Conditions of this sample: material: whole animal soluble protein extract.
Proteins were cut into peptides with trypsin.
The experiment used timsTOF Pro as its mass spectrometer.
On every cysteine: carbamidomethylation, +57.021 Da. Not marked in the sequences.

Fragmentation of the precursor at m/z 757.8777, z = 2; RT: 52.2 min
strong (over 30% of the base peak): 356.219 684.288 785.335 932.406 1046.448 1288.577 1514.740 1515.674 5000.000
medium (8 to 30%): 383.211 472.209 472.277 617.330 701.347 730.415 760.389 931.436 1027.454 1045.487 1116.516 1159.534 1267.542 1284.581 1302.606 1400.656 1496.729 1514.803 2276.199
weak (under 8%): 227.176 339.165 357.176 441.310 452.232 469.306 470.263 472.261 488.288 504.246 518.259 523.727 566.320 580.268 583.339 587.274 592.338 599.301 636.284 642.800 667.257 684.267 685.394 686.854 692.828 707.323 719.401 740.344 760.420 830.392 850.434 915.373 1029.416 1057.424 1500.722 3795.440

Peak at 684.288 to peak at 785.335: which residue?
The observed gap, 101.047, agrees with the residue mass of threonine (T), 101.048.

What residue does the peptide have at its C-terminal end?
Arginine, written R.

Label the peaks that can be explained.
y3 +CHR 472.209 | y5 +PD 684.288 | y6 +T 785.335 | y7 +F 932.406 | y8 +N 1046.448 | y8(2+) 523.727 | y9 +I 1159.534 | y9(2+) 580.268 | y10 +E 1288.577 | b2 +LL 227.176 | b3 +E 356.219 | b4 +I 469.306 | b6 +NF 730.415 | y5-NH3 667.257 | y7-NH3 915.373 | y8-NH3 1029.416 | y10-NH3(2+) 636.284 | b5-NH3 566.320 | a4 441.310 | precursor 1514.740 | internal-EIN-H2O 339.165 | internal-EIN 357.176 | internal-LEIN 470.263 | internal-EINF 504.246

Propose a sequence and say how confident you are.
  LLEINFTPDCHR 99%

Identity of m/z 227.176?
m/z 227.176 is labelled b2, which refers to the first 2 residues (LL), charge 1+.